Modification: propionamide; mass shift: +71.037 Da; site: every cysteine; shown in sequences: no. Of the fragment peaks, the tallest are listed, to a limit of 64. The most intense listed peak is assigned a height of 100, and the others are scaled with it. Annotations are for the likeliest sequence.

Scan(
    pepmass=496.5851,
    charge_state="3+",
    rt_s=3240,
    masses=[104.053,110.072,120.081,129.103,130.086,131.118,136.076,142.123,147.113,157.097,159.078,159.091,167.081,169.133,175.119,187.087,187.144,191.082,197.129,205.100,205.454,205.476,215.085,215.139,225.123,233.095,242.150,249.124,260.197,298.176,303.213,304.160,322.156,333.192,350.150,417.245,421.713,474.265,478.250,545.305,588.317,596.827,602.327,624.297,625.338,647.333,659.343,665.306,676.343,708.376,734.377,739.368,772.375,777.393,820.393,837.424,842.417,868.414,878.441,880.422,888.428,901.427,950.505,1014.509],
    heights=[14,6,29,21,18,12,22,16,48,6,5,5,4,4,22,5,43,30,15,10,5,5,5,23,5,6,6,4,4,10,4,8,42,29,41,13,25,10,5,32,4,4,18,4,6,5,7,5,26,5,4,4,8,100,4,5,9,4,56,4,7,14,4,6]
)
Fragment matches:
  147.113 y1
  260.197 y2
  772.375 y6
  901.427 y7
  1014.509 y8
  242.150 b2
  129.103 y1-H2O
  130.086 y1-NH3
  708.376 y6-CH4SO
  837.424 y7-CH4SO
  950.505 y8-CH4SO
  225.123 b2-NH3
  104.053 imm. M
  110.072 imm. H
ID: LQMTIENM[+15.9949]NHLK [high, 90%]
Mods: oxidation on M8; Elemental formula: C62H106N18O20S2; Intensity explained: 18%; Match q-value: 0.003; Taxon: Homo sapiens; Neutral mass: 1486.733 Da

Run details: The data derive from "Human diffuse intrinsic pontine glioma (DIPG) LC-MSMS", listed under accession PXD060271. Source organism: Homo sapiens. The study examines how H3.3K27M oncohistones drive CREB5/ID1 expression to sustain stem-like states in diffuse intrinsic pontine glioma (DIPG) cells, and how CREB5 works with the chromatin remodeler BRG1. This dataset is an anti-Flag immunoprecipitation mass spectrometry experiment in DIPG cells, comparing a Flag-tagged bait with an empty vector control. Proteins were cut into peptides with trypsin. Fragmentation by HCD; spectra measured on Q Exactive HF.